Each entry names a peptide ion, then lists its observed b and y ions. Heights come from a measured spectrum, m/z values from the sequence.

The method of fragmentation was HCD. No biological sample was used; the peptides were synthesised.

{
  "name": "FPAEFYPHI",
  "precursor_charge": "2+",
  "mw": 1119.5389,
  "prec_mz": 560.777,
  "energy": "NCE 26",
  "mz": [132.102,245.128,269.161,366.214,445.208,487.243,495.229,529.277,676.345,755.340,805.388,852.393,876.425,973.478],
  "I": [8,13,6,26,7,100,18,8,14,5,15,7,36,6],
  "ann": ["y1","b2","y2","y3","b4","y8²⁺","b8²⁺","y4","y5","b6","y6","b7","y7","y8"]
}

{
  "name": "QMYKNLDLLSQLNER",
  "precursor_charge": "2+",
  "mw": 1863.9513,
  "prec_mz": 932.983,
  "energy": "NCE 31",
  "mz": [175.119,260.106,304.162,418.204,423.170,531.289,659.347,721.902,746.379,778.392,803.433,859.463,868.954,972.547,1087.574,1200.658,1314.701,1442.796,1605.859],
  "I": [17,30,8,13,18,16,17,28,72,4,18,53,9,77,90,67,100,32,20],
  "ann": ["y1","b2","y2","y3","b3","y4","y5","y12²⁺","y6","b6","y13²⁺","y7","y14²⁺","y8","y9","y10","y11","y12","y13"]
}

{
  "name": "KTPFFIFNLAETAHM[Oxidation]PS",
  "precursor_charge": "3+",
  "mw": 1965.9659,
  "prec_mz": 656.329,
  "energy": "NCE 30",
  "mz": [106.050,203.103,230.150,311.173,330.145,350.138,367.715,394.666,430.184,441.250,474.271,486.726,487.197,498.271,554.813,558.234,590.332,621.340,659.282,734.424,788.324,809.425,859.361,881.492,882.943,972.445,995.535,1086.488,1108.619,1179.656],
  "I": [28,41,24,5,8,24,9,5,6,10,9,5,38,35,34,33,8,38,70,69,100,9,94,44,11,16,93,9,23,8],
  "ann": ["y1","y2","b2","b5²⁺","y6²⁺","y3","b6²⁺","y7²⁺","y8²⁺","b7²⁺","b4","y9²⁺","y4","b8²⁺","b9²⁺","y5","b10²⁺","b5","y6","b6","y7","b14²⁺","y8","b7","b15²⁺","y9","b8","y10","b9","b10"]
}

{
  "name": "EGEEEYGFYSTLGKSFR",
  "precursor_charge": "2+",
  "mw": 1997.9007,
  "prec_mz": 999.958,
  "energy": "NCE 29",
  "mz": [175.119,187.071,316.114,322.187,409.219,445.157,529.785,537.314,574.199,594.336,603.319,631.830,707.420,713.362,737.262,777.883,794.284,808.468,842.404,895.500,906.926,935.436,941.352,1058.563,1104.416,1191.448,1205.631,1262.653,1425.716,1554.759,1683.801],
  "I": [12,14,22,9,33,17,3,9,19,45,2,8,20,20,9,10,8,22,15,61,4,8,10,67,4,1,27,100,49,14,4],
  "ann": ["y1","b2","b3","y2","y3","b4","y9²⁺","y4","b5","y5","y10²⁺","y11²⁺","y6","y12²⁺","b6","y13²⁺","b7","y7","y14²⁺","y8","y15²⁺","y16²⁺","b8","y9","b9","b10","y10","y11","y12","y13","y14"]
}

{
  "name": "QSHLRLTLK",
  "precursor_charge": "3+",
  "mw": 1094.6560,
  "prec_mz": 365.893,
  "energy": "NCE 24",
  "mz": [147.113,216.098,260.197,315.719,361.245,372.261,418.741,440.790,474.329,475.283,484.306,630.430,743.514,836.474],
  "I": [60,4,9,28,7,71,11,67,5,45,100,3,4,2],
  "ann": ["y1","b2","y2","y5²⁺","y3","y6²⁺","b7²⁺","y7²⁺","y4","b8²⁺","y8²⁺","y5","y6","b7"]
}

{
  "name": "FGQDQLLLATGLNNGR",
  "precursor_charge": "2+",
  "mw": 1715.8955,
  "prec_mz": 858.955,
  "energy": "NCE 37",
  "mz": [175.119,205.097,232.140,333.156,346.183,448.183,460.226,573.310,576.241,630.332,689.325,731.379,802.409,915.493,1028.585,1141.669,1269.727,1384.754],
  "I": [11,11,8,17,7,22,12,7,5,35,5,53,100,100,83,35,13,12],
  "ann": ["y1","b2","y2","b3","y3","b4","y4","y5","b5","y6","b6","y7","b7","b8","y10","y11","y12","y13"]
}

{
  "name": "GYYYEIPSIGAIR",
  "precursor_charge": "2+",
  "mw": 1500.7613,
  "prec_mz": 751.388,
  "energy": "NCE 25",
  "mz": [175.119,221.092,384.155,416.262,547.219,616.378,641.346,676.261,713.430,789.345,826.515,955.557,1118.620,1281.684],
  "I": [1,5,18,5,4,2,1,13,100,9,19,17,12,2],
  "ann": ["y1","b2","b3","y4","b4","y6","y11²⁺","b5","y7","b6","y8","y9","y10","y11"]
}

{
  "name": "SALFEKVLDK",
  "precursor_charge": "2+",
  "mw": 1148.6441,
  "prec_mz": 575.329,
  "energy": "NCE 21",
  "mz": [147.113,159.076,262.140,272.160,375.224,419.229,439.753,474.292,496.295,502.277,531.813,548.271,602.387,676.366,731.430,775.435,878.498,888.519,991.582,1003.546],
  "I": [26,17,19,33,11,9,21,11,100,3,13,11,19,2,26,9,55,12,14,26],
  "ann": ["y1","b2","y2","b3","y3","b4","y7²⁺","y4","y8²⁺","b9²⁺","y9²⁺","b5","y5","b6","y6","b7","y7","b8","y8","b9"]
}

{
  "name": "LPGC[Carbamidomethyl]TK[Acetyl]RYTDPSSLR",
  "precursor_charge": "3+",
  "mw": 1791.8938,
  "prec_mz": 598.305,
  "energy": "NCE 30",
  "mz": [175.119,211.144,280.164,559.320,617.798,632.836,674.347,683.360,763.375,791.886,840.412],
  "I": [3,6,6,85,18,3,6,15,15,100,76],
  "ann": ["y1","b2","y5²⁺","y5","b10²⁺","y10²⁺","y6","y11²⁺","y12²⁺","y13²⁺","y14²⁺"]
}

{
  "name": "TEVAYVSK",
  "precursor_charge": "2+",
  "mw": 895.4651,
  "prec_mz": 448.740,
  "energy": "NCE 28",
  "mz": [147.113,231.098,234.145,284.160,330.166,333.213,333.695,401.203,496.277,567.314,666.382,795.425],
  "I": [3,94,22,1,8,15,2,2,15,43,100,10],
  "ann": ["y1","b2","y2","y5²⁺","b3","y3","y6²⁺","b4","y4","y5","y6","y7"]
}

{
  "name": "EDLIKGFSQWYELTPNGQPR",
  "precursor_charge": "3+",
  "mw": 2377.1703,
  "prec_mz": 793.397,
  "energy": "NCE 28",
  "mz": [175.119,245.077,272.172,334.677,358.161,385.201,457.252,471.245,571.295,602.803,668.347,684.335,748.856,769.395,788.381,803.430,855.922,882.479,890.462,904.449,961.470,1011.522,1018.520,1174.585,1204.600],
  "I": [4,5,7,16,9,7,4,6,6,4,100,4,6,35,10,4,4,21,1,1,2,19,11,6,9],
  "ann": ["y1","b2","y2","y6²⁺","b3","y7²⁺","y4","b4","y5","b10²⁺","y6","b11²⁺","b12²⁺","y7","y13²⁺","b7","b14²⁺","y8","b8","b15²⁺","b16²⁺","y9","b9","y10","b10"]
}